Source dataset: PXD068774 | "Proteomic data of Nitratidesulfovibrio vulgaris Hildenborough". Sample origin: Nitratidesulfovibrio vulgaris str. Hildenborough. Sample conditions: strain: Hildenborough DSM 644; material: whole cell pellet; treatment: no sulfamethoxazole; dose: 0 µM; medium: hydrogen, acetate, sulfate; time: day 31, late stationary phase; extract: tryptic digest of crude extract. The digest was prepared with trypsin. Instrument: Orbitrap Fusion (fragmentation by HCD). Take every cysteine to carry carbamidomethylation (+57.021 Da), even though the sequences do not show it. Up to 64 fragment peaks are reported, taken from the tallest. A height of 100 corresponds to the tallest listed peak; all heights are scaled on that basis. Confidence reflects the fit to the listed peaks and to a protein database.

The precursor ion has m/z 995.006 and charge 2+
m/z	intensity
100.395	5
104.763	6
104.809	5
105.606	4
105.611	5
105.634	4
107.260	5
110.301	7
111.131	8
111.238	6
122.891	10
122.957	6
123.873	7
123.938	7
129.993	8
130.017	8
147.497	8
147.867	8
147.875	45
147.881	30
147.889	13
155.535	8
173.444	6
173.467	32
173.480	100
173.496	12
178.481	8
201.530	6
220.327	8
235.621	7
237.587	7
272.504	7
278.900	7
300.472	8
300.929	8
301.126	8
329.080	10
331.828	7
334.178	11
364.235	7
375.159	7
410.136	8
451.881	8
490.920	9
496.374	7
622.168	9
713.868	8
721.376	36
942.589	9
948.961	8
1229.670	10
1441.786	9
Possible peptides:
* GYLVDPDPSRPEVQAAFK: 0.60
Ions assigned: [(1229.67, "y11"), (721.38, "y13++"), (334.18, "b3")]